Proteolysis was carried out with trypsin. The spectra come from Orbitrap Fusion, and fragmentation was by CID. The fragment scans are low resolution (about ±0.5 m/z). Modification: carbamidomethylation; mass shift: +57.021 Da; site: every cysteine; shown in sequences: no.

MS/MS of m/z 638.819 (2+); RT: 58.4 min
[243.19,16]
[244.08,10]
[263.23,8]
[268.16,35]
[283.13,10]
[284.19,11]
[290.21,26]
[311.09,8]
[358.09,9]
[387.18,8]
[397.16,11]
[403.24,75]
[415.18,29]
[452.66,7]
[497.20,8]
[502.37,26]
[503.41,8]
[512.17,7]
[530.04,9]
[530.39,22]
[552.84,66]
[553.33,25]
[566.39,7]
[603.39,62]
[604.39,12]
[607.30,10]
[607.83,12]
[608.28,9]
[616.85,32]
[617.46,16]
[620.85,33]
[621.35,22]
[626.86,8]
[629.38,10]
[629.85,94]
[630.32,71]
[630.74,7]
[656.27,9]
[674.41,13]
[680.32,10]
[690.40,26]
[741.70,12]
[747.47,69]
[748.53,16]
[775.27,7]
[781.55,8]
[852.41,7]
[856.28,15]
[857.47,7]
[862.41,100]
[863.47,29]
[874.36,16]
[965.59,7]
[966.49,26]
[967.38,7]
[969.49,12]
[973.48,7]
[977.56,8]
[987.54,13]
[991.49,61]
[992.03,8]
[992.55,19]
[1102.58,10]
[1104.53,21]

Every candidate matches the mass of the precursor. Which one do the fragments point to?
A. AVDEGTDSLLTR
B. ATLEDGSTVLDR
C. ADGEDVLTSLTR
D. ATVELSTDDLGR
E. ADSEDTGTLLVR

B = ATLEDGSTVLDR. b and y ions matched: 9 for A, 17 for B, 5 for C, 5 for D and 6 for E.

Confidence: 0.99
Peak labels: 268.16 is b3-H2O, 290.21 is y2, 387.18 is a4, 397.16 is b4-H2O, 403.24 is y3, 415.18 is b4, 502.37 is y4, 503.41 is y4 iso1, 512.17 is b5-H2O, 530.39 is b5, 552.84 is y10(2+), 603.39 is y5, 604.39 is y5 iso1, 629.85 is prec-H2O(2+), 656.27 is b7-H2O, 674.41 is b7, 690.40 is y6, 747.47 is y7, 748.53 is y7 iso1, 775.27 is b8, 862.41 is y8, 863.47 is y8 iso1, 874.36 is b9, 969.49 is b10-H2O, 973.48 is y9-H2O, 987.54 is b10, 991.49 is y9, 1102.58 is b11, 1104.53 is y10